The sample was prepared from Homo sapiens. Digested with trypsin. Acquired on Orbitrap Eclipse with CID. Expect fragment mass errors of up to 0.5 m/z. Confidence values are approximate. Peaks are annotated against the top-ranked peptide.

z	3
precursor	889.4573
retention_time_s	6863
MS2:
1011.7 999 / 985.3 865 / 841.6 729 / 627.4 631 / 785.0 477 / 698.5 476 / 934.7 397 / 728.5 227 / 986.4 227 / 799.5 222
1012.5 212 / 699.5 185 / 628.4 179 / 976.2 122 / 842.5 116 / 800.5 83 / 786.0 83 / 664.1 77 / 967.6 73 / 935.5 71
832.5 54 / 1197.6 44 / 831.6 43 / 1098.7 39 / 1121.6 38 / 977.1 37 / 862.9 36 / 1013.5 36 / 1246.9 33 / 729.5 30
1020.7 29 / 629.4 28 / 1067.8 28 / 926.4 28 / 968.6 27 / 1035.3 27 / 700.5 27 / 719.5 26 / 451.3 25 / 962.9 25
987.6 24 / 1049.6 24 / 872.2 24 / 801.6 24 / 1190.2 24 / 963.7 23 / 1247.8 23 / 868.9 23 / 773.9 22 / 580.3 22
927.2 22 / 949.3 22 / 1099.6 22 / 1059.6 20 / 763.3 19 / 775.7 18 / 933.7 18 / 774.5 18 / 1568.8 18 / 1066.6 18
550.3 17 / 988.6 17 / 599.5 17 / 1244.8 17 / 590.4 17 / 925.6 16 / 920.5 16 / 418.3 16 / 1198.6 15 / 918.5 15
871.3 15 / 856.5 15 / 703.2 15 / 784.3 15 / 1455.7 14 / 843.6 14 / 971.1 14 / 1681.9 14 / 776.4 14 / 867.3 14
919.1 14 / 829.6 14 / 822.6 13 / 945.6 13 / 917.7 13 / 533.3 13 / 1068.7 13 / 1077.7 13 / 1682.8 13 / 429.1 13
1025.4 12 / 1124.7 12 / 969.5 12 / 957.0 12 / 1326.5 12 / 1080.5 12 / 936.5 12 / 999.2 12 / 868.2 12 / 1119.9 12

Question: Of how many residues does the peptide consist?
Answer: Peptide length = 20 residues.

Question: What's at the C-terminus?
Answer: Arginine, symbol R.

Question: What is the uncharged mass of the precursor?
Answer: 2665.350 Da; that is (m/z − 1.00728) times 3.

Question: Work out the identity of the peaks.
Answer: 627.4 (y5), 698.5 (y6), 799.5 (y7), 1098.7 (y9), 1197.6 (b8), 1455.7 (b10), 728.5 (b10^2), 1568.8 (b11), 785.0 (b11^2), 1681.9 (b12), 841.6 (b12^2), 934.7 (b13^2), 985.3 (b14^2), 1020.7 (b15^2), 1190.2 (b18^2), 1246.9 (b19^2), 967.6 (y8-H2O), 719.5 (b10-H2O^2), 832.5 (b12-H2O^2), 976.2 (b14-H2O^2), 1011.7 (b15-H2O^2), 628.4 (y5 13C), 699.5 (y6 13C), 800.5 (y7 13C), 1099.6 (y9 13C), 1198.6 (b8 13C), 1682.8 (b12 13C)

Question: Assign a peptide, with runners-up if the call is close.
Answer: (tmtpro)-LSEEESSMEELLWTAPELLR
Est. probability: 0.99

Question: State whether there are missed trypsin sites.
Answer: Missed sites: 0.

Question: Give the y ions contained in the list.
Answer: y5, y6, y7 and y9.